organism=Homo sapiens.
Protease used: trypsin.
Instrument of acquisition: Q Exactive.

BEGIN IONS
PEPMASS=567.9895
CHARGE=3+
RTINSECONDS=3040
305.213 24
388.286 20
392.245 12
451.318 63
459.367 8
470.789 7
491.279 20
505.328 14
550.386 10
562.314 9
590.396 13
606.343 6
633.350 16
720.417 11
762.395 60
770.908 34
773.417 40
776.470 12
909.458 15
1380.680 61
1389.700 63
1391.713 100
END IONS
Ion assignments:
451.318	y(1)
470.789	y(4)²⁺
606.343	y(7)²⁺
491.279	b(2)
562.314	b(3)
633.350	b(4)
762.395	b(5)
909.458	b(6)
590.396	y(2)-NH3
776.470	y(3)-NH3
305.213	whole tag
Putative IDs: {"[TMTpro]-ADAAEFWRK[TMTpro]": "almost certain"}
Mass error: -1.7 ppm | Intensity explained: 40% | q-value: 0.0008 | Precursor neutral mass: 1700.947 Da | Residues the ladder does not order: A1-D2, W7-R8